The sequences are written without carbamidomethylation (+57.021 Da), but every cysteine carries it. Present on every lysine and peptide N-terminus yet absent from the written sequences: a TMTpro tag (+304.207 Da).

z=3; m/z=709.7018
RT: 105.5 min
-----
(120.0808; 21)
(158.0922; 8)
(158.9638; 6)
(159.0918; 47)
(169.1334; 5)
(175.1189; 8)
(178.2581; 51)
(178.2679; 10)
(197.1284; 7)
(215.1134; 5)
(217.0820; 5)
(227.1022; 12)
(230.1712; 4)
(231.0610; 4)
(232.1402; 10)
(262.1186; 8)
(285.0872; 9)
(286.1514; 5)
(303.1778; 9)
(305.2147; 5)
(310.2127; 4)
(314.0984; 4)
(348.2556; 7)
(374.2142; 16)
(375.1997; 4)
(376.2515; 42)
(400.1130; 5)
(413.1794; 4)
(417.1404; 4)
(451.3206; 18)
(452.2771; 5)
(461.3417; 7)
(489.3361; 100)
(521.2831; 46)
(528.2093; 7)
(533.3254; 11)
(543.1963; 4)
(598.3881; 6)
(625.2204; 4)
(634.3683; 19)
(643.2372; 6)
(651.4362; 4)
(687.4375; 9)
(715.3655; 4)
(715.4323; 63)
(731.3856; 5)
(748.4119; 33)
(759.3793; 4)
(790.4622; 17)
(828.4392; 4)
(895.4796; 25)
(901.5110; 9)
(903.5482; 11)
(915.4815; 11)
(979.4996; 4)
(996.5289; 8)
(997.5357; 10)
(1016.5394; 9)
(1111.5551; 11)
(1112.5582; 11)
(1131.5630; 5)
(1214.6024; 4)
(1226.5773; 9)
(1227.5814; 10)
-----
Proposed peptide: ALPEWDDTFNIFAAGR 99%
PTMs: only the fixed ones; Chemical formula: C92[13C]7H144N22[15N]2O28; Monoisotopic mass: 2126.0757 Da; Precursor error: +3.7 ppm; Intensity explained: 75%; Cleavages seen: 14 of 15; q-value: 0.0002; Order taken from the database: P3-E4
Fragment annotation:
120.0808,immonium F
158.0922,y1-NH3
159.0918,immonium W
175.1189,y1
215.1134,y2-NH3
217.0820,int(DT)
227.1022,int(PE)
231.0610,int(DD)
232.1402,y2
262.1186,int(FN)
286.1514,y3-NH3
303.1778,y3
305.2147,tag ion
348.2556,a1
374.2142,y4
376.2515,b1
413.1794,int(PEW)
417.1404,int(WDD)
461.3417,a2
489.3361,b2
521.2831,y5
528.2093,int(PEWD)
634.3683,y6
643.2372,int(PEWDD)
687.4375,a4
715.4323,b4
731.3856,y7-NH3
748.4119,y7
895.4796,y8
901.5110,b5
979.4996,y9-NH3
996.5289,y9
997.5357,y9 isotope
1016.5394,b6
1111.5551,y10
1112.5582,y10 isotope
1131.5630,b7
1214.6024,b8-H2O
1226.5773,y11
1227.5814,y11 isotope

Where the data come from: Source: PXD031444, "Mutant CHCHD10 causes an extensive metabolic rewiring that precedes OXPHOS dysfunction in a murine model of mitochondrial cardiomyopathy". This one is from Mus musculus. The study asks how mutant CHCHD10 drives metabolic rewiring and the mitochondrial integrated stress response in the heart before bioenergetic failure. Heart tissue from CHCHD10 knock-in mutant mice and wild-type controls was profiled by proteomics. The digesting enzyme was trypsin. Note that the data were acquired on Orbitrap Fusion Lumos with HCD fragmentation.